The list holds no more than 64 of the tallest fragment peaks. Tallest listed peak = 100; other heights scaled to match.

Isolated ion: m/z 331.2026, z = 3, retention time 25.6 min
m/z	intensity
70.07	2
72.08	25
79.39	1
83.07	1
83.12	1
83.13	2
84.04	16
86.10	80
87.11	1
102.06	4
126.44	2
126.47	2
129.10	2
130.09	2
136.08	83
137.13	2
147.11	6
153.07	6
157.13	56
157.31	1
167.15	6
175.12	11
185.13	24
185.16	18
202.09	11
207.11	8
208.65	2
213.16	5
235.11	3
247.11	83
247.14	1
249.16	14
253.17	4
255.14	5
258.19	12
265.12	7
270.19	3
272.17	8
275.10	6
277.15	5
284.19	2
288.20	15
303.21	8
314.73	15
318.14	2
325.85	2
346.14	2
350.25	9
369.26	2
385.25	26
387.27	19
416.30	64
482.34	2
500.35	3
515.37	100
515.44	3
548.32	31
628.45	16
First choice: EYALVLRK
Conf.: high, 99%
PTMs: none | Chemical formula: C46H78N12O12 | Error: -0.2 ppm | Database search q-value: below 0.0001 | Order taken from the database: E1-Y2
Ion assignments:
* 515.37 = y4
* 136.08 = imm(Y)
* 86.10 = imm(L/I)
* 416.30 = y3
* 157.13 = internal AL-CO
* 72.08 = imm(V)
* 185.13 = internal AL
* 185.16 = internal LV-CO
* 84.04 = imm(E-H2O)
* 628.45 = y5
* 314.73 = y5++
* 258.19 = y4++
* 350.25 = y6++
* 207.11 = internal YA-CO
* 303.21 = y2
* 265.12 = a2
* 275.10 = b2-H2O
* 147.11 = y1
* 213.16 = internal LV
* 102.06 = a1
* 235.11 = internal YA
* 270.19 = internal LR
* 346.14 = b3-H2O
* 369.26 = internal VLR
* 129.10 = y1-H2O
* 482.34 = internal LVLR
* 130.09 = y1-NH3
* 208.65 = y3++
* 284.19 = internal ALV

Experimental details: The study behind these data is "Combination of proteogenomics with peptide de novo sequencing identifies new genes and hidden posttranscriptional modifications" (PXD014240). Taxon: Sordaria macrospora. The sample: strain: R19027 (wild type); genotype: wild type; genome: PRJNA391581; material: mycelium; time: 7 days; medium: BMM liquid medium; method: trypsin digestion, pH 8. The proteins had been digested by trypsin.